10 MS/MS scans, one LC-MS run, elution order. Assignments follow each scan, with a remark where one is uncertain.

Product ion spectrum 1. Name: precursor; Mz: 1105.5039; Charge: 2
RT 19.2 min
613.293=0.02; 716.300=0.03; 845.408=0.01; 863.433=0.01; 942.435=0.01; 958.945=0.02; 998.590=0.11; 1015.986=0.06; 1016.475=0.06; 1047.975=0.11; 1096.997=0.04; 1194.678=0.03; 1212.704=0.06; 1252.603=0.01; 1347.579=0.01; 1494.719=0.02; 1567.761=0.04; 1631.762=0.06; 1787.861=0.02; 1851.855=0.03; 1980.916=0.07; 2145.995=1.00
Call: TPEERHLNKM(ox)QNHGYENP
Estimated confidence: strong, 90%
Precursor error: -1.7 ppm
Cleavages seen: 8 of 17
Order not shown by the fragments: T1-R5, H6-L7, N8-M10, Q11-N12, G14-Y15
Marked peaks: 716.300 is y6; 1347.579 is y11; 613.293 is b5; 863.433 is b7 +HL; 1252.603 is b10 +NKM(ox); 1494.719 is b12 +QN; 1631.762 is b13 +H; 1851.855 is b15 +GY; 1980.916 is b16 +E; 1047.975 is b17^2 +N; 1787.861 is b15-CH4SO; 1096.997 is precursor-NH3^2

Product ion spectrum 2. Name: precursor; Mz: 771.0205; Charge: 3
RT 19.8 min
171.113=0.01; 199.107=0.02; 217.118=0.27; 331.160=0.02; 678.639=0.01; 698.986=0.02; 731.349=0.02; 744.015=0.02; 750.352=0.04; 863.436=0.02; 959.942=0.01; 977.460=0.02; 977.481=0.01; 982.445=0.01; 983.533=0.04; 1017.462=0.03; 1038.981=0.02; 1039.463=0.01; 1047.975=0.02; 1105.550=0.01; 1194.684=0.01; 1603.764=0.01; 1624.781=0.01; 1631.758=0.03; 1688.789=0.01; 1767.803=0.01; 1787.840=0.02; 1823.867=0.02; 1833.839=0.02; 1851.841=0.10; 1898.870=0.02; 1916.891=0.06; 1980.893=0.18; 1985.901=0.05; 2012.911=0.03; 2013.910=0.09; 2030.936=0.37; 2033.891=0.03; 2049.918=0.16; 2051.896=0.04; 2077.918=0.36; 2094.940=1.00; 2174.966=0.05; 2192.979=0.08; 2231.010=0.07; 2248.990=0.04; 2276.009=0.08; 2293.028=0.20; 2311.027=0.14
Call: TPEERHLNKM(ox)QNHGYENPT
Estimated confidence: very strong, 99%
Precursor error: -2.2 ppm
Cleavages seen: 9 of 18
Order not shown by the fragments: T1-P2, E3-H6, K9-H13, P18-T19
Marked peaks: 217.118 is y2 +PT; 331.160 is y3 +N; 199.107 is b2 +TP; 750.352 is b6; 863.436 is b7 +L; 977.481 is b8 +N; 1631.758 is b13; 1688.789 is b14 +G; 1851.841 is b15 +Y; 1980.893 is b16 +E; 2094.940 is b17 +N; 1047.975 is b17^2; 2192.979 is y18-NH3; 1624.781 is b14-CH4SO; 1833.839 is b15-H2O; 1916.891 is b16-CH4SO; 982.445 is b16-NH3^2; 2030.936 is b17-CH4SO; 2077.918 is b17-NH3; 1039.463 is b17-NH3^2; 2174.966 is b18-NH3; 171.113 is a2; 1603.764 is a13; 1823.867 is a15

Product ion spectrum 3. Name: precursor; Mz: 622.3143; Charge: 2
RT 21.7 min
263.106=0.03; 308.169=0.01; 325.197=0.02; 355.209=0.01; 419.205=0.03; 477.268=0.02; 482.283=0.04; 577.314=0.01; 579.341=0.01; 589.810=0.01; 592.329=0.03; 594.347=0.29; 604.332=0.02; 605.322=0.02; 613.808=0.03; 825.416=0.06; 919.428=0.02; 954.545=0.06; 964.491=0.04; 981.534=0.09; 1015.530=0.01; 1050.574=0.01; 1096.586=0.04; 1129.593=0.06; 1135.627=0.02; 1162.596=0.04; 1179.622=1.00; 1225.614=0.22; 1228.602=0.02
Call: not identified

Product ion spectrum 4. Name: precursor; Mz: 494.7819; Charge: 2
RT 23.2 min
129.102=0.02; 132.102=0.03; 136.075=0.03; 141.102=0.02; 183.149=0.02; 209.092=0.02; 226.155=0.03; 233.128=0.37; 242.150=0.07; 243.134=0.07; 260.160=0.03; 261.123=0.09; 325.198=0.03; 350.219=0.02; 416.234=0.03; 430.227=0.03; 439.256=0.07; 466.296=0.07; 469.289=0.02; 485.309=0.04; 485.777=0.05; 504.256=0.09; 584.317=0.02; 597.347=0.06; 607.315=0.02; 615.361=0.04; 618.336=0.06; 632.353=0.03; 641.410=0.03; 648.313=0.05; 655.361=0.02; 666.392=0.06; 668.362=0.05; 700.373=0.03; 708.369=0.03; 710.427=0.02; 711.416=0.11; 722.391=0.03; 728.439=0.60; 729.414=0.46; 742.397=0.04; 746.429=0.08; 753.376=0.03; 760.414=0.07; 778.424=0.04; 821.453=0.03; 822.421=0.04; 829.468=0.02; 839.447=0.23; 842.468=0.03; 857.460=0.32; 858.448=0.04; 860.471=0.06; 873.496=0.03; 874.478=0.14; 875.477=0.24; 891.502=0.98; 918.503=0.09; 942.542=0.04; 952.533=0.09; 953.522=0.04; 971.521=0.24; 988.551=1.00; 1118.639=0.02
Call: PYSRPKQL
Estimated confidence: very strong, 98%
Precursor error: -0.9 ppm
Cleavages seen: 6 of 7
Order not shown by the fragments: P5-K6
Marked peaks: 132.102 is y1 +L; 260.160 is y2 +Q; 485.309 is y4 +PK; 641.410 is y5 +R; 728.439 is y6 +S; 891.502 is y7 +Y; 261.123 is b2 +PY; 504.256 is b4 +SR; 857.460 is b7 +PKQ; 242.150 is y2-H2O; 243.134 is y2-NH3; 710.427 is y6-H2O; 711.416 is y6-NH3; 873.496 is y7-H2O; 874.478 is y7-NH3; 839.447 is b7-H2O; 233.128 is a2; 829.468 is a7; 485.777 is precursor-H2O^2; 988.551 is precursor; 226.155 is int. PK; 469.289 is int. SRPK; 136.075 is immonium Y

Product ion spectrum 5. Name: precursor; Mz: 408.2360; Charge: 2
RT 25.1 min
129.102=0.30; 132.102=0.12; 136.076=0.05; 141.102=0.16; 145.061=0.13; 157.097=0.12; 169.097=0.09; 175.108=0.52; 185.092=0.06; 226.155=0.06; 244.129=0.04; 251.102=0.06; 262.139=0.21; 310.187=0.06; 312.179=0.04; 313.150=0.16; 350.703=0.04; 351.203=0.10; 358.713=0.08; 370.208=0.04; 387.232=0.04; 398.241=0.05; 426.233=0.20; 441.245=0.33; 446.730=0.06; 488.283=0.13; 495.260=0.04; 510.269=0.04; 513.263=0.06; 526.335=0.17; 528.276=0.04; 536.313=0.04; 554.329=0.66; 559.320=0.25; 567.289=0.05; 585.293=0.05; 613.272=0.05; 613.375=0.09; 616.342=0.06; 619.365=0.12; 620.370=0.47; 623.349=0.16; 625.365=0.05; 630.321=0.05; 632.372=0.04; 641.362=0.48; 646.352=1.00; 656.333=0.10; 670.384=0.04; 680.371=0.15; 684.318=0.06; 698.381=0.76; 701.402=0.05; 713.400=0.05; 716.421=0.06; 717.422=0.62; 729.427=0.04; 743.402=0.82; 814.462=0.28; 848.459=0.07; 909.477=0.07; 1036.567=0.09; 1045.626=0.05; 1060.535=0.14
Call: KPSGAISGV
Estimated confidence: very strong, 98%
Precursor error: +3.2 ppm
Cleavages seen: 6 of 8
Order not shown by the fragments: K1-P2, S3-G4
Marked peaks: 175.108 is y2 +GV; 262.139 is y3 +S; 226.155 is b2 +KP; 370.208 is b4 +SG; 441.245 is b5 +A; 554.329 is b6 +I; 641.362 is b7 +S; 698.381 is b8 +G; 157.097 is y2-H2O; 244.129 is y3-H2O; 536.313 is b6-H2O; 623.349 is b7-H2O; 312.179 is b7-H2O^2; 680.371 is b8-H2O; 526.335 is a6; 670.384 is a8; 313.150 is int. PSGA; 426.233 is int. PSGAI; 513.263 is int. PSGAIS
Further peaks fit a co-eluting peptide: APSAAREL [z=2] - 132.102 is y1; 169.097 is b2; 488.283 is y4; 559.320 is y5; 646.352 is y6; 743.402 is y7

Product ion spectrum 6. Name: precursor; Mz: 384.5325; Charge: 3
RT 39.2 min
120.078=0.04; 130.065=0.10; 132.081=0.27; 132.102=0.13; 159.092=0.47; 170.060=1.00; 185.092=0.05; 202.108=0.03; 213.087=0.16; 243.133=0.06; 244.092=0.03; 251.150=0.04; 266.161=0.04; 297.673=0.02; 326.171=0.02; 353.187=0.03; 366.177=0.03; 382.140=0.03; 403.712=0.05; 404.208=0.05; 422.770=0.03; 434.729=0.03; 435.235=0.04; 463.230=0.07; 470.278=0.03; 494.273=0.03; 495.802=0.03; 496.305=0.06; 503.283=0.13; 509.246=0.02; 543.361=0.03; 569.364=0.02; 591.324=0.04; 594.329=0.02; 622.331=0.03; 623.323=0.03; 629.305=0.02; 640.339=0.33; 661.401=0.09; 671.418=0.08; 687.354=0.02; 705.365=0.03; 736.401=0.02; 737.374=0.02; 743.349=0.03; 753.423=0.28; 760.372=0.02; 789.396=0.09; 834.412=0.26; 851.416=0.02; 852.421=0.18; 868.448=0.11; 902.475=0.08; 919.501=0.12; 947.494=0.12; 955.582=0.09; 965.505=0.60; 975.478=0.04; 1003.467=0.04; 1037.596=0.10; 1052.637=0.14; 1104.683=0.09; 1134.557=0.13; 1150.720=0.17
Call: not identified

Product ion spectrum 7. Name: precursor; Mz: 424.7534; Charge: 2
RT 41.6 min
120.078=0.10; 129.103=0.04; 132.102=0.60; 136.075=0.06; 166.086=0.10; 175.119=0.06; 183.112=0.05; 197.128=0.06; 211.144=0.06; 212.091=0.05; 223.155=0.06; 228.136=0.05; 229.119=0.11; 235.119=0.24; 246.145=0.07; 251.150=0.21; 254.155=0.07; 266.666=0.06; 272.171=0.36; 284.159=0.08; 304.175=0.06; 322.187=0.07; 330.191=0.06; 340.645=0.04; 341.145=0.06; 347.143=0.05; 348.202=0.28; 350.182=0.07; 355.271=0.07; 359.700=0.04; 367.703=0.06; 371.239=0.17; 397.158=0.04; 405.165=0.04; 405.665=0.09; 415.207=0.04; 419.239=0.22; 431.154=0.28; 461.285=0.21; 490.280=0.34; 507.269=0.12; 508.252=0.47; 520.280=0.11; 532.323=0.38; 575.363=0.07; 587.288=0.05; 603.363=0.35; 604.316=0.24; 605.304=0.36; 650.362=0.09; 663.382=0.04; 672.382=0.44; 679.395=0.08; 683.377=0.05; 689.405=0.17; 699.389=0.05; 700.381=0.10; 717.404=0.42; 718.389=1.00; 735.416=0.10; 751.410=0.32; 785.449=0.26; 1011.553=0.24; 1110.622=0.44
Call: IPHLAANL
Estimated confidence: strong, 95%
Precursor error: +0.8 ppm
Cleavages seen: 7 of 7
Order not shown by the fragments: none
Marked peaks: 132.102 is y1 +L; 246.145 is y2 +N; 735.416 is y7; 211.144 is b2 +IP; 348.202 is b3 +H; 461.285 is b4 +L; 532.323 is b5 +A; 266.666 is b5^2; 603.363 is b6 +A; 717.404 is b7 +N; 228.136 is y2-H2O; 229.119 is y2-NH3; 718.389 is y7-NH3; 359.700 is y7-NH3^2; 330.191 is b3-H2O; 699.389 is b7-H2O; 700.381 is b7-NH3; 575.363 is a6; 689.405 is a7; 322.187 is int. HLA; 419.239 is int. PHLA; 490.280 is int. PHLAA; 604.316 is int. PHLAAN

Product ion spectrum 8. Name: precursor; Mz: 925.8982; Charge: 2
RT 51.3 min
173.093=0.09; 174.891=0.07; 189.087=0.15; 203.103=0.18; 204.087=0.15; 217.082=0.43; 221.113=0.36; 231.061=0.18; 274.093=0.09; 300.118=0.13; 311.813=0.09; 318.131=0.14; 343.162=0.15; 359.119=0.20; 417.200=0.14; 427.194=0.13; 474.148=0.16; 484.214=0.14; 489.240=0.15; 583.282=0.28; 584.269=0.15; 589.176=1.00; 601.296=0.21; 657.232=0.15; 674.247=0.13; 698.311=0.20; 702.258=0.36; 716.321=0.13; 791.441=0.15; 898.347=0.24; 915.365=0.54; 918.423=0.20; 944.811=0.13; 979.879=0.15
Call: DDENDINVGGTNTAVDTT
Estimated confidence: strong, 90%
Precursor error: +0.3 ppm
Cleavages seen: 6 of 17
Order not shown by the fragments: E3-N4, N7-V8, G9-D16
Marked peaks: 221.113 is y2 +TT; 231.061 is b2 +DD; 474.148 is b4 +EN; 589.176 is b5 +D; 702.258 is b6 +I; 915.365 is b8 +NV; 203.103 is y2-H2O; 318.131 is y3-H2O; 417.200 is y4-H2O; 918.423 is y10-H2O; 898.347 is b8-NH3; 173.093 is int. TA; 189.087 is int. DT-CO; 217.082 is int. DT; 343.162 is int. NDI; 359.119 is int. DEN

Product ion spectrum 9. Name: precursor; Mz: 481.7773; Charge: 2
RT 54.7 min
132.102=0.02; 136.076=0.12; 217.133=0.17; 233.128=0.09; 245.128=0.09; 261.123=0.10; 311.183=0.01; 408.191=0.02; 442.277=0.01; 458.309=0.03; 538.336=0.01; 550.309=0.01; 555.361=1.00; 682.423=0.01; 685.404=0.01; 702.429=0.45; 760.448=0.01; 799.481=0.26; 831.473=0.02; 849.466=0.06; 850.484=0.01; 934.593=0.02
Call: YPFPGRLL
Estimated confidence: strong, 95%
Precursor error: +1.6 ppm
Cleavages seen: 5 of 7
Order not shown by the fragments: G5-L7
Marked peaks: 132.102 is y1 +L; 458.309 is y4 +GRL; 555.361 is y5 +P; 702.429 is y6 +F; 799.481 is y7 +P; 261.123 is b2 +YP; 408.191 is b3 +F; 538.336 is y5-NH3; 685.404 is y6-NH3; 233.128 is a2; 217.133 is int. PF-CO; 245.128 is int. PF; 311.183 is int. PGR; 136.076 is immonium Y

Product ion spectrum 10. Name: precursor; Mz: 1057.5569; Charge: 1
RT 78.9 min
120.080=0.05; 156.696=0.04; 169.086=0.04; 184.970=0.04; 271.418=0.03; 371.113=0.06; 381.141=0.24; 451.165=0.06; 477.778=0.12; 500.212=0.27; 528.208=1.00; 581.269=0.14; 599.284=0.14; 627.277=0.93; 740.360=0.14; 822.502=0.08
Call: (pyro)-QPGDFVLSVL
Estimated confidence: strong, 85%
Precursor error: +0.4 ppm
Cleavages seen: 4 of 9
Order not shown by the fragments: Q1-D4, S8-L10
Marked peaks: 381.141 is b4; 528.208 is b5 +F; 627.277 is b6 +V; 740.360 is b7 +L; 500.212 is a5; 599.284 is a6; 120.080 is immonium F

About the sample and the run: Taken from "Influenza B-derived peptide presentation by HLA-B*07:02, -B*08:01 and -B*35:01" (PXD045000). Sampled organism(s): Homo sapiens. Conditions of this sample: strain: C1R.B*07:02; material: B-lymphoblastoid cells; genotype: transfected with HLA-B*07:02; treatment: uninfected; extract: HLA class I peptides immunopurified with W6/32 antibody; fraction: pool 8. Prep note: protease digestion skipped. Which instrument? Q Exactive.